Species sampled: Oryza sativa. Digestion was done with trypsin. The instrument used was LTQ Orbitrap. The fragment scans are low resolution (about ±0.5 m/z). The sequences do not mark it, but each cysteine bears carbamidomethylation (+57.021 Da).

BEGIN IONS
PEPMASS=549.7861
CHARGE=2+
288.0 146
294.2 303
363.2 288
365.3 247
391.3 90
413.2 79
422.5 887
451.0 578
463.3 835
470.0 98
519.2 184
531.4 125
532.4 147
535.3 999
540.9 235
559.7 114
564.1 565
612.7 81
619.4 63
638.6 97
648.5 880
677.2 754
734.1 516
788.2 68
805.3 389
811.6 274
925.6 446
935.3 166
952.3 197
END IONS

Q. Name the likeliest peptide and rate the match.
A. [Acetyl]-MNYIIGAFK
P(correct): 99%

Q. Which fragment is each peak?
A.
* 288.0 = b2
* 294.2 = y2
* 365.3 = y3
* 422.5 = y4
* 451.0 = b3
* 463.3 = y8 2+
* 535.3 = y5
* 540.9 = prec-H2O 2+
* 564.1 = b4
* 648.5 = y6
* 677.2 = b5
* 734.1 = b6
* 788.2 = b7-NH3
* 805.3 = b7
* 811.6 = y7
* 925.6 = y8
* 935.3 = b8-NH3
* 952.3 = b8

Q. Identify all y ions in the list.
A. y2, y3, y4, y5, y6, y7 and y8.